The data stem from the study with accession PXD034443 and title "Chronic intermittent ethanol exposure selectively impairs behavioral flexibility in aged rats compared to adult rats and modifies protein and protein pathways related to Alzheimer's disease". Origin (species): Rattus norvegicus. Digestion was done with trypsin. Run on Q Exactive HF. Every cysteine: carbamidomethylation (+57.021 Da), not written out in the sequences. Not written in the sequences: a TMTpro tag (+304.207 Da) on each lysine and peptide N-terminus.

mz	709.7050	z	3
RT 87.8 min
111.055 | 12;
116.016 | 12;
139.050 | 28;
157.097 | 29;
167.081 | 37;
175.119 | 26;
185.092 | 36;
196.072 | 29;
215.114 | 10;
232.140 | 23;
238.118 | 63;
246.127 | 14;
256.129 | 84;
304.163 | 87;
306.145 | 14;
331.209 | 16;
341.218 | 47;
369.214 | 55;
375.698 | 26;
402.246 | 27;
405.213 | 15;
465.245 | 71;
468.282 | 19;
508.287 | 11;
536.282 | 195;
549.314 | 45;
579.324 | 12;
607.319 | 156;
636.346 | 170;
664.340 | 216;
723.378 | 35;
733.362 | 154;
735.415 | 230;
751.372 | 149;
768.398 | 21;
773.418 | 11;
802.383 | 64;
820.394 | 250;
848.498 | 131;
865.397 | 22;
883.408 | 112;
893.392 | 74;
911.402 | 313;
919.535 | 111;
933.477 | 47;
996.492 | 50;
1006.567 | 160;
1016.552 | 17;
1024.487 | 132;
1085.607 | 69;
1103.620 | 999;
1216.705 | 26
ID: CAAGSCIPSAIVSFAVGR
Est. probability: 99%
Modifications: only the fixed ones | Molecular formula: C85[13C]7H152N24[15N]2O27S2 | Calculated monoisotopic mass: 2126.0937 Da | Protein's organism: Rattus norvegicus | Neutral mass: 2126.093 Da
Ions assigned:
157.10 int VG
167.08 int PS-H2O
175.12 y1
185.09 int PS
215.11 y2-NH3
232.14 y2
238.12 int PSA-H2O
256.13 int PSA
306.15 int SFA
331.21 y3
369.21 int IPSA
402.25 y4
405.21 int VSFA
465.25 b1
468.28 int PSAIV
508.29 a2
536.28 b2
549.31 y5
579.32 a3
607.32 b3
636.35 y6
664.34 b4
723.38 y14-H2O 2+
733.36 b5-H2O
735.42 y7
751.37 b5
848.50 y8
883.41 a6
893.39 b6-H2O
911.40 b6
919.54 y9
996.49 a7
1006.57 y10
1024.49 b7
1085.61 y11-H2O
1103.62 y11
1216.71 y12